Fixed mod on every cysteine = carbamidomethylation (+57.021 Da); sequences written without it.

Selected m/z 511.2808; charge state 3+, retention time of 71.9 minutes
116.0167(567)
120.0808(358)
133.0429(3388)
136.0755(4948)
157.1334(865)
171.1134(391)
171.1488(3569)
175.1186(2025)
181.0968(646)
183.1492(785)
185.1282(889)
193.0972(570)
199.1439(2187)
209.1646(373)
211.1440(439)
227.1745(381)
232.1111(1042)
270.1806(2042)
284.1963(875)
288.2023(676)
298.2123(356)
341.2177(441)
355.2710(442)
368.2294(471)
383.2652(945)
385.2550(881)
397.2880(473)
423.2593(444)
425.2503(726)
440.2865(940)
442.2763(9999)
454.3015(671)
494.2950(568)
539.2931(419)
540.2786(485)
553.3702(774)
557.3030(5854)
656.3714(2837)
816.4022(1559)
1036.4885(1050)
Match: VVALLGYCVDGPLR
Conf.: 0.99
Lower-ranked matches: none
Elemental formula: C69H114N18O19S; Share of listed intensity explained: 88%; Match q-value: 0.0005; Residues whose order the peaks leave open: none
Assigned peaks: 175.12 y1, 288.20 y2, 385.26 y3, 442.28 y4, 557.30 y5, 656.37 y6, 816.40 y7, 1036.49 y9, 199.14 b2, 270.18 b3, 383.27 b4, 553.37 b6, 368.23 y3-NH3, 425.25 y4-NH3, 539.29 y5-H2O, 540.28 y5-NH3, 171.15 a2, 355.27 a4, 157.13 AL-CO internal, 171.11 VA internal, 183.15 PL-CO internal, 185.13 AL internal, 211.14 PL internal, 227.17 LL internal, 284.20 VAL internal, 298.21 ALL internal, 133.04 immonium C(cam), 136.08 immonium Y

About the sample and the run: The biological material was derived from Arabidopsis thaliana. The study asks how the receptor-like kinase FERONIA controls ABA-mediated seed germination through the cytoplasmic kinase CARK1. The single deposited run is an LC-MS/MS analysis of CARK1 protein pulled down by immunoprecipitation, used to map the residues that FER phosphorylates. IP pull-down proteins on beads denatured in GdmCl, filter-aided trypsin digestion (10 kDa), C18 stage-tip desalting; nanoLC C18 90 min gradient on Q Exactive HF-X, positive DDA top-20 HCD. Conditions of this sample: material: immunoprecipitated protein; extract: immunoprecipitation, tryptic digest. The protease here was trypsin. Tandem mass spectra were obtained by HCD.